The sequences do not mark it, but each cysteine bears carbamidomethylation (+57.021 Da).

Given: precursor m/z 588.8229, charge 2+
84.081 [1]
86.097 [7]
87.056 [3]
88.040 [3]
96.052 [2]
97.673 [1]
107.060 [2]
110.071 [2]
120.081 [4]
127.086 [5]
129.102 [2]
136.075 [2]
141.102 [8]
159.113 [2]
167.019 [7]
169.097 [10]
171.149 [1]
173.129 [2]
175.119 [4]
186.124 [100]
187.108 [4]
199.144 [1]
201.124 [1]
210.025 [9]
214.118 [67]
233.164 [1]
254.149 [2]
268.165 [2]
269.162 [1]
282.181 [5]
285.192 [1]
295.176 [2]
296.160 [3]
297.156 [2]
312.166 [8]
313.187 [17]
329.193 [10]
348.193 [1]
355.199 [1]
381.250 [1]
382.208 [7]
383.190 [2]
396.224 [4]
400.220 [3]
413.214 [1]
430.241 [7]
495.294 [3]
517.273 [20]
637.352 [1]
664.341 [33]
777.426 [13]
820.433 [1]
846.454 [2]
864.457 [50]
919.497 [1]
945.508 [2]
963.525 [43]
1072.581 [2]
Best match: NVVSLFSTPGR
Conf.: confident, 99%
Also possible: none in contention
Monoisotopic mass: 1175.6299 Da; Matched intensity: 86%; Backbone bonds with an ion: 9 of 10; Neutral mass: 1175.631 Da
Peak assignments:
84.081 [1] = unassigned
86.097 [7] = imm(L/I)
87.056 [3] = a(1)+
88.040 [3] = unassigned
96.052 [2] = unassigned
97.673 [1] = unassigned
107.060 [2] = unassigned
110.071 [2] = unassigned
120.081 [4] = imm(F)
127.086 [5] = unassigned
129.102 [2] = unassigned
136.075 [2] = unassigned
141.102 [8] = unassigned
159.113 [2] = VS-CO internal
167.019 [7] = unassigned
169.097 [10] = VS-H2O internal
171.149 [1] = VV-CO internal
173.129 [2] = SL-CO internal
175.119 [4] = y(1)+
186.124 [100] = a(2)+
187.108 [4] = VS internal
199.144 [1] = VV internal
201.124 [1] = SL internal
210.025 [9] = unassigned
214.118 [67] = b(2)+
233.164 [1] = unassigned
254.149 [2] = unassigned
268.165 [2] = unassigned
269.162 [1] = unassigned
282.181 [5] = unassigned
285.192 [1] = a(3)+
295.176 [2] = b(3)-H2O+
296.160 [3] = b(3)-NH3+
297.156 [2] = unassigned
312.166 [8] = y(3)-NH3+
313.187 [17] = b(3)+
329.193 [10] = y(3)+
348.193 [1] = SLF internal
355.199 [1] = unassigned
381.250 [1] = unassigned
382.208 [7] = b(4)-H2O+
383.190 [2] = b(4)-NH3+
396.224 [4] = unassigned
400.220 [3] = b(4)+
413.214 [1] = y(4)-NH3+
430.241 [7] = y(4)+
495.294 [3] = b(5)-H2O+
517.273 [20] = y(5)+
637.352 [1] = unassigned
664.341 [33] = y(6)+
777.426 [13] = y(7)+
820.433 [1] = unassigned
846.454 [2] = y(8)-H2O+
864.457 [50] = y(8)+
919.497 [1] = unassigned
945.508 [2] = b(9)+
963.525 [43] = y(9)+
1072.581 [2] = unassigned

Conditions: Species in the dataset: Leishmania tarentolae and Trypanosoma cruzi cruzi. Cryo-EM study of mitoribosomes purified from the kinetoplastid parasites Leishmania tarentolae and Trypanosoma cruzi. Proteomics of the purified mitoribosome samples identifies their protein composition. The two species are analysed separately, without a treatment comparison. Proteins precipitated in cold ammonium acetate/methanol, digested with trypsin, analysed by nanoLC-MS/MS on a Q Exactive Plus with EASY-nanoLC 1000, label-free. The digestion used trypsin. Ion dissociation was performed by HCD.